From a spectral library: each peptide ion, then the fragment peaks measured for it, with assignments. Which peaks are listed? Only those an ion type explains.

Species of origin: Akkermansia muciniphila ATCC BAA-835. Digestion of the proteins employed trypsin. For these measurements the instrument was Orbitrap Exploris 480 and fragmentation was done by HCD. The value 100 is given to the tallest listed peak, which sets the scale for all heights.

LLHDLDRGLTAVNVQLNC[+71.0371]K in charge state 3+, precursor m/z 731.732
101.071 7 imm. Q
110.071 51 imm. H
129.102 36 y1-18
147.113 13 y1
186.123 7 internal VN-28
199.180 34 a2
214.119 7 internal VN
227.175 8 b2
251.150 7 internal LH
253.093 12 internal HD
321.159 33 y2
364.234 28 b3
418.175 8 y3-17
435.202 30 y3
479.259 7 b4
517.294 9 b9^2+
548.286 27 y4
558.812 6 b10-18^2+
567.816 21 b10^2+
594.330 16 b11-18^2+
603.336 33 b11^2+
652.870 17 b12^2+
656.343 100 y17^3+
659.314 15 y5-17
676.344 34 y5
694.039 10 y18^3+
709.891 32 b13^2+
710.387 39 b13^2+ iso1
759.423 14 b14^2+
775.414 21 y6
801.426 10 y14^2+
823.453 8 b15^2+
823.951 11 b15^2+ iso1
857.969 20 y15^2+
889.456 44 y7
906.966 9 y16-17^2+
915.482 62 y16^2+
975.503 9 y17-17^2+
976.002 13 y17-17^2+ iso1
984.009 52 y17^2+
988.528 13 y8
1033.587 7 b9
1059.564 8 y9
1205.663 11 b11
1304.737 8 b12
Posterior probability: 0.90

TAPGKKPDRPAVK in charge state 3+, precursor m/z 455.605
112.087 4 imm. R-17
129.102 40 y1-18
130.086 10 y1-17
145.097 58 a2
147.113 13 y1
173.092 21 b2
283.177 11 b6-18^2+
391.726 4 y7^2+
398.243 100 y11^3+
411.273 6 internal PGKK
421.923 7 y12^3+
548.335 19 y10^2+
587.855 5 y11-18^2+
596.861 80 y11^2+
782.451 55 y7
910.548 9 y8
Posterior probability: 0.99

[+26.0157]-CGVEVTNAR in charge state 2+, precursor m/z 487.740
102.037 4 a1
102.055 2 imm. E
129.102 8 internal GV-28
157.097 2 internal GV
158.092 2 y1-17
159.059 7 a2
173.129 1 internal VT-28
175.119 8 y1
183.113 4 internal VT-18
187.053 21 b2
201.123 7 internal VT
229.117 6 internal VE
246.156 3 y2
258.127 8 a3
286.121 17 b3
343.172 2 y3-17
360.199 7 y3
387.168 4 a4
415.164 17 b4
443.236 10 y4-18
444.222 4 y4-17
461.246 46 y4
543.293 2 y5-17
560.315 56 y5
671.346 15 y6-18
689.357 100 y6
788.425 12 y7
845.448 3 y8
Posterior probability: 0.90

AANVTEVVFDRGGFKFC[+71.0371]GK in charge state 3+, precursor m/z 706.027
115.087 18 a2
129.102 4 y1-18
143.081 19 b2
186.089 6 internal AN
186.124 20 y2-18
201.124 2 internal VT
204.134 3 y2
214.118 6 internal NV
231.097 6 internal TE
257.124 36 b3
285.155 2 internal ANV
315.166 2 internal NVT
328.198 14 a4
330.166 7 internal VTE
356.193 8 b4
378.181 15 y3
429.237 3 internal VTEV
440.213 3 b5-17
457.242 3 b5
525.249 11 y4
535.781 5 y9^2+
653.339 4 y5
666.830 11 y11^2+
716.364 17 y12^2+
757.384 2 y13-17^2+
765.898 24 y13^2+
821.416 5 y14-18^2+
830.419 35 y14^2+
861.436 2 b16-17^2+
871.942 7 y15-18^2+
880.945 100 y15^2+
914.459 3 y8
921.475 3 y16-18^2+
930.478 20 y16^2+
978.499 2 y17-18^2+
978.987 6 y17-17^2+
987.499 20 y17^2+
1028.505 4 b10-18
1070.563 5 y9
1332.645 4 y11
1431.721 3 y12
Posterior probability: 0.90